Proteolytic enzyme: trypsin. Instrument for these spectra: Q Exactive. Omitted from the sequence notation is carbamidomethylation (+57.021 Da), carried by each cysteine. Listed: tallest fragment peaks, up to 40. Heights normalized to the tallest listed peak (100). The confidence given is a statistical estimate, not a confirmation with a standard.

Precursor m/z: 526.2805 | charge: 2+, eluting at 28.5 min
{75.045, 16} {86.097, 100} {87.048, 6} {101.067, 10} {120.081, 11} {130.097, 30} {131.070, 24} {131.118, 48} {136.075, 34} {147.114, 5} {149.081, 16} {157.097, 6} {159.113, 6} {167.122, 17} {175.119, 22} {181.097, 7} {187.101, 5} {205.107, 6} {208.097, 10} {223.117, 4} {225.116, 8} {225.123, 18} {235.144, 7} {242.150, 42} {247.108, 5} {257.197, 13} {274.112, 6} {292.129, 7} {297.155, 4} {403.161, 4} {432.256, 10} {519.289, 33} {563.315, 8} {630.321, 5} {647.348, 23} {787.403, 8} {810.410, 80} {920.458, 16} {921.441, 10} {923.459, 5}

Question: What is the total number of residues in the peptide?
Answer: Length: 9 residues.

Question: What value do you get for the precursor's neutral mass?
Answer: First m/z − 1.00728, then × 2: 1050.546 Da.

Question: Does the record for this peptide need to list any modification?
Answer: None to report.

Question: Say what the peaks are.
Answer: 175.12: y1 +R, 432.26: y4 +GSI, 519.29: y5 +S, 647.35: y6 +Q, 810.41: y7 +Y, 242.15: b2 +LQ, 630.32: y6-NH3, 920.46: y8-H2O, 921.44: y8-NH3, 225.12: b2-NH3, 292.13: int(QY), 86.10: imm(L/I), 136.08: imm(Y)

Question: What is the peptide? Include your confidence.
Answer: LQYQSGSIR (confidence 0.99)

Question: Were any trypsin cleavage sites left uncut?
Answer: Zero.

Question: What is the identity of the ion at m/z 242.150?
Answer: You are looking at b2 at m/z 242.150, which corresponds to the first 2 residues (LQ), charge 1+.

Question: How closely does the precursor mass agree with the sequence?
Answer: Computed m/z 526.2802, giving +0.6 ppm error.